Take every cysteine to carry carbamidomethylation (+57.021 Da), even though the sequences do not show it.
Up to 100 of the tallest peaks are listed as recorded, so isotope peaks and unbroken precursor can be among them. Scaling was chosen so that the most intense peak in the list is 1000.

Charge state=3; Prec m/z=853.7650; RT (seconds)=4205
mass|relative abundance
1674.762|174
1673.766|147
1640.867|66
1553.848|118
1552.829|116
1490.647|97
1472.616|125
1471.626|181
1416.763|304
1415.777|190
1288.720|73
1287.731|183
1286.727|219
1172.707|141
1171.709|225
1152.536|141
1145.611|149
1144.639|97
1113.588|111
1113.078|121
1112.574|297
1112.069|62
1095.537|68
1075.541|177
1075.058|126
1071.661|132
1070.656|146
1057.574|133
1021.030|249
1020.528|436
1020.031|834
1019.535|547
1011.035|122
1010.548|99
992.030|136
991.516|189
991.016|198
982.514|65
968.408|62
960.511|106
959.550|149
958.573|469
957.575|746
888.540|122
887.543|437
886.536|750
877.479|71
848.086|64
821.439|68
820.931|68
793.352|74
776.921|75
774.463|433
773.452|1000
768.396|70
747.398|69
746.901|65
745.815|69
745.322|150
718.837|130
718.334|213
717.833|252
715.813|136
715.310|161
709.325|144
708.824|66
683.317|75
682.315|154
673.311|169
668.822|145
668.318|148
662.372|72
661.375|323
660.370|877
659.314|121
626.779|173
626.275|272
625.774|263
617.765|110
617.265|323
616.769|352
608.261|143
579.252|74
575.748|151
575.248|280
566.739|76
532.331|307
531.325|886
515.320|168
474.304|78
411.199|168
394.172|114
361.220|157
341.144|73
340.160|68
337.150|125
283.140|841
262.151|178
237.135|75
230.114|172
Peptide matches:
- (-17.03)-QGAPGQGGGGGLSHEDTLALLEGLVSR | 99%
Mods: cyclisation to pyroglutamate on the N-terminus
Elemental formula: C108H175N33O39
Monoisotopic mass: 2558.2725 Da
Intensity explained: 62%
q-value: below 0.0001
Species: Homo sapiens
Precursor neutral mass: 2558.273 Da
Stretches of unproven order: Q1-P4, G8-S13, S26-R27
Annotation: 773.452 = y7 | 531.325 = y5 | 660.370 = y6 | 283.140 = PGQ internal | 1020.031 = y21^2+i | 886.536 = y8 | 957.575 = y9 | 1019.535 = y21^2 | 958.573 = y9+i | 887.543 = y8+i | 1020.528 = y21^2+2i | 774.463 = y7+i | 661.375 = y6+i | 532.331 = y5+i | 1021.030 = y21^2+3i | 1171.709 = y11 | 1286.727 = y12 | 991.016 = y20^2 | 1415.777 = y13 | 991.516 = y20^2+i | 1287.731 = y12+i | 1471.626 = b17-18 | 262.151 = y2 | 1674.762 = b19+i | 361.220 = y3 | 745.322 = b17^2 | 1673.766 = b19 | 1070.656 = y10 | 1172.707 = y11+i | 1071.661 = y10+i | 1075.058 = y22-17^2 | 337.150 = b4 | 888.540 = y8+2i | 1552.829 = y14 | 394.172 = b5 | 474.304 = y4 | 776.921 = y14^2 | 579.252 = b7 | 793.352 = b18-17^2 | 768.396 = y14-17^2 | 340.160 = PGQG internal | 982.514 = y20-17^2 | 848.086 = precursor-17^3 | 1112.069 = y23^2

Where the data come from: The analysed material came from Homo sapiens. For digestion, trypsin was used. Run on Q Exactive HF, fragmented with HCD.